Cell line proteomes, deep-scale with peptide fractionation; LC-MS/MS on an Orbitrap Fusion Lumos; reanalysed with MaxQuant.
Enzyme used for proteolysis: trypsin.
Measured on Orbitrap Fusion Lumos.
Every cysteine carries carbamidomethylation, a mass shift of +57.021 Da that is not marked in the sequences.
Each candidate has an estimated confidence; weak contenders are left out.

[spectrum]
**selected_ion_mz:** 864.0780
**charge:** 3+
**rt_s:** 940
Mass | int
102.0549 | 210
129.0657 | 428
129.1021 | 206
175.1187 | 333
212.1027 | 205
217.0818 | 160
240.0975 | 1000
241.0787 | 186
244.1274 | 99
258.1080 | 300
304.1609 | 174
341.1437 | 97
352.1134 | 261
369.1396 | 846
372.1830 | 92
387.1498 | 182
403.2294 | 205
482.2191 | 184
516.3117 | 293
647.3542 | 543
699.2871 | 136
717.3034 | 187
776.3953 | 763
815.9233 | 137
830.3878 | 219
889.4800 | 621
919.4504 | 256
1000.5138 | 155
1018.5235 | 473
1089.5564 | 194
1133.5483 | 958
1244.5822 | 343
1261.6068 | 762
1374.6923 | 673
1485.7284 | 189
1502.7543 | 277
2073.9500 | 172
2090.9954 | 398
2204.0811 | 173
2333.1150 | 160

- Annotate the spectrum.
  175.1187 y1 | 304.1609 y2 | 403.2294 y3 | 516.3117 y4 | 647.3542 y5 | 776.3953 y6 | 889.4800 y7 | 1018.5235 y8 | 1133.5483 y9 | 1261.6068 y10 | 1374.6923 y11 | 1502.7543 y12 | 815.9233 y13^2 | 2090.9954 y17 | 2204.0811 y18 | 2333.1150 y19 | 258.1080 b2 | 387.1498 b3 | 1000.5138 y8-18 | 1244.5822 y10-17 | 1485.7284 y12-17 | 2073.9500 y17-17 | 240.0975 b2-18 | 241.0787 b2-17 | 369.1396 b3-18 | 482.2191 b4-18 | 699.2871 b6-17 | 102.0549 a1 | 217.0818 int SE | 244.1274 int DK

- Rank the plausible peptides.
  EQELSEEDKQLQDELEMLVER
Chance of being right: 0.99